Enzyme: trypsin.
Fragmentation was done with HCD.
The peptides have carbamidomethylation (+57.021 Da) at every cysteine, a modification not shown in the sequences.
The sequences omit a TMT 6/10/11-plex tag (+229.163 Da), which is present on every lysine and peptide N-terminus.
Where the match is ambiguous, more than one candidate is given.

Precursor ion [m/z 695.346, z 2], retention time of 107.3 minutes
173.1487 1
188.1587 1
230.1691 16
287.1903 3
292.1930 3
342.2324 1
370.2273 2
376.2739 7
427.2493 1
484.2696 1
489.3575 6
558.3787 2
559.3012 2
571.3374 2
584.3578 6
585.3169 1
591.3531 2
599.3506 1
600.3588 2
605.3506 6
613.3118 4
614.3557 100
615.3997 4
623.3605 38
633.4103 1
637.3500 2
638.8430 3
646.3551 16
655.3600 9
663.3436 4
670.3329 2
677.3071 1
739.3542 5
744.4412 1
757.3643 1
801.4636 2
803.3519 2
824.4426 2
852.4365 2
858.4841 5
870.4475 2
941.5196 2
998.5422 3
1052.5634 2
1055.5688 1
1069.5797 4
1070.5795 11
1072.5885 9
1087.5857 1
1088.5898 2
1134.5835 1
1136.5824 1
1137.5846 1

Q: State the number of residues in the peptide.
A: It has 9 residues.

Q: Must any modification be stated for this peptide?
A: Yes, it is modified: oxidation on M2 and phosphorylation on S7.

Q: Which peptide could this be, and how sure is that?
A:
  GM(ox)GGEGS(ph)LK, near certain

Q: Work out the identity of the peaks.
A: 230.1691 whole tag; 287.1903 b1+; 370.2273 b2-CH4SO+; 376.2739 y1+; 427.2493 b3-CH4SO+; 484.2696 b4-CH4SO+; 489.3575 y2+; 558.3787 y3-H3PO4+; 613.3118 b5-CH4SO+; 615.3997 y4-H3PO4+; 646.3551 p-H3PO4++; 663.3436 p-CH4SO++; 670.3329 b6-CH4SO+; 677.3071 b5+; 744.4412 y5-H3PO4+; 801.4636 y6-H3PO4+; 803.3519 b7-H3PO4+; 858.4841 y7-H3PO4+

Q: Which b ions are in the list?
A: b1 and b5.